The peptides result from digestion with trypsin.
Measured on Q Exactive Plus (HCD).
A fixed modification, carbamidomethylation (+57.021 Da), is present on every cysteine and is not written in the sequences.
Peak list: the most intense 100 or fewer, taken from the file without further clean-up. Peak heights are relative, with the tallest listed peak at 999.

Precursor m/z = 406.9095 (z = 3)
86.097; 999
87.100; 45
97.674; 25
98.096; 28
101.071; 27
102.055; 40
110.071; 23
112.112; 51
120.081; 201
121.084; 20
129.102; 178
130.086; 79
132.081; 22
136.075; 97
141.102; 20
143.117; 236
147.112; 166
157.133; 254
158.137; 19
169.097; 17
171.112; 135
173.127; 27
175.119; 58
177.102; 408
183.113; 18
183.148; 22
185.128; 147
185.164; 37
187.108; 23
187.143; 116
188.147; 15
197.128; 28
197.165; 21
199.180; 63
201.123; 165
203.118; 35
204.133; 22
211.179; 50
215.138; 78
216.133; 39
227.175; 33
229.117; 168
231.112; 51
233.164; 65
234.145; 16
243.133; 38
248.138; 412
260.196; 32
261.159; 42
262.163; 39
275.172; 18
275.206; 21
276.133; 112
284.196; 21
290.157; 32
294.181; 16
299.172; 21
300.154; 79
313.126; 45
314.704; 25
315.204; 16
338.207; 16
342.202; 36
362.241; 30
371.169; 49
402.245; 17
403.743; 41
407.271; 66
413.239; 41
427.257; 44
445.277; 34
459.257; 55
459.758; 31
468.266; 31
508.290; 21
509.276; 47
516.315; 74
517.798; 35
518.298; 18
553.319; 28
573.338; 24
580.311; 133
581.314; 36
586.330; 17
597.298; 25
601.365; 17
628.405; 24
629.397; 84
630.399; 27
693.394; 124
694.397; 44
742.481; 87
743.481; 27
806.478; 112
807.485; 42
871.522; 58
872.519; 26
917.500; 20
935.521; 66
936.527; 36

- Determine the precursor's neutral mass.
  By the relation M = (m/z − 1.00728) × 3, M is 1217.707 Da.

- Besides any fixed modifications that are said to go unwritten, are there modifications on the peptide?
  Yes, modified as follows: oxidation on M8.

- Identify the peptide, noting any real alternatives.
  LAVELLAM(+15.99)SKK, probability 99%

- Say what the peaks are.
  86.097 imm L/I, 87.100 imm L/I M+1, 102.055 imm E, 129.102 y1-18, 130.086 y1-17, 147.112 y1, 157.133 a2, 158.137 a2 M+1, 185.128 b2, 275.206 y2, 284.196 b3, 300.154 internal AVE, 342.202 internal VEL, 362.241 y3, 403.743 y7^2+, 413.239 b4, 427.257 internal ELLA, 445.277 y4-64, 459.257 y8-18^2+, 459.758 y8-18^2+ M+1, 468.266 y8^2+, 509.276 y4, 516.315 y5-64, 517.798 y9^2+, 518.298 y9^2+ M+1, 553.319 y10^2+, 580.311 y5, 581.314 y5 M+1, 629.397 y6-64, 630.399 y6-64 M+1, 693.394 y6, 694.397 y6 M+1, 742.481 y7-64, 743.481 y7-64 M+1, 806.478 y7, 807.485 y7 M+1, 871.522 y8-64, 872.519 y8-64 M+1, 935.521 y8, 936.527 y8 M+1

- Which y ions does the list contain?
  y1, y2, y3, y4, y5, y6, y7, y8, y9 and y10.

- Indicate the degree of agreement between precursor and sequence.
  Expected m/z 406.9091; deviation +1.1 ppm.